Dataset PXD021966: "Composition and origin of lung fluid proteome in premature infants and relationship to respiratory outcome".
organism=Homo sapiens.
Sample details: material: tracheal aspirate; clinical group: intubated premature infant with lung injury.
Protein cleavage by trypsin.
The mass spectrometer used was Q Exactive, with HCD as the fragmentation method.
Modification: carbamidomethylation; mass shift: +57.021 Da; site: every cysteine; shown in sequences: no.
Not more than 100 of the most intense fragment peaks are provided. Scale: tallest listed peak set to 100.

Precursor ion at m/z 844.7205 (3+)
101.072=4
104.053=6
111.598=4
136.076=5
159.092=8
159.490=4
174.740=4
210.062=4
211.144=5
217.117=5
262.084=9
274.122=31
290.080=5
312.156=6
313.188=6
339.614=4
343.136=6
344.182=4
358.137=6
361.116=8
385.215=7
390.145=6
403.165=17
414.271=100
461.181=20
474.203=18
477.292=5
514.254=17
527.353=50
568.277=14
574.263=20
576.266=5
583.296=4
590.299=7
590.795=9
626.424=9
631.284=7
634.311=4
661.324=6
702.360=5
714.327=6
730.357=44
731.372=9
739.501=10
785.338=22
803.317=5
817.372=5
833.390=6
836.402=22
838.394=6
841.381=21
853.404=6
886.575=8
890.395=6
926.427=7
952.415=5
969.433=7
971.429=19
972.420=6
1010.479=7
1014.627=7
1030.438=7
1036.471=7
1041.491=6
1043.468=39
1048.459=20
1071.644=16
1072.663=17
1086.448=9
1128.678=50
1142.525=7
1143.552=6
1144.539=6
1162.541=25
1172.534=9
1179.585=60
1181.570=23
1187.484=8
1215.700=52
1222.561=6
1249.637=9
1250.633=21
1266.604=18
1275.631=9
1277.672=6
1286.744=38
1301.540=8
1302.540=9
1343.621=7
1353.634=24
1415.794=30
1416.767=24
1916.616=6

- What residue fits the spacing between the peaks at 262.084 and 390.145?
  Observed difference: 128.061. Matching residue: glutamine (Q). Residue mass: 128.059.

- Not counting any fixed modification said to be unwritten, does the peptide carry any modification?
  No, nothing to report.

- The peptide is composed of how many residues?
  Residue count: 23.

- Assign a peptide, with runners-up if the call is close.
  TCQALGVCGTMSSPLQCIHSPDL
Estimated probability: 99%

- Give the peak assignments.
  - imm Q, 101.072
- imm M, 104.053
- b2, 262.084
- int(QAL), 313.188
- y3, 344.182
- b3, 390.145
- int(MSSP), 403.165
- b4, 461.181
- y5, 568.277
- b5, 574.263
- y10^2, 590.299
- y10^2+i, 590.795
- b6, 631.284
- a7, 702.360
- b7, 730.357
- y7, 841.381
- b8, 890.395
- y8-NH3, 952.415
- y8, 969.433
- y18-NH3^2, 971.429
- b10-H2O, 1030.438
- y19^2, 1036.471
- b10, 1048.459
- y10-NH3, 1162.541
- y10, 1179.585
- y11, 1266.604
- y12, 1353.634

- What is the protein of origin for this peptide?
  Pulmonary surfactant-associated protein B (SFTPB, P07988), residues 359 to 381.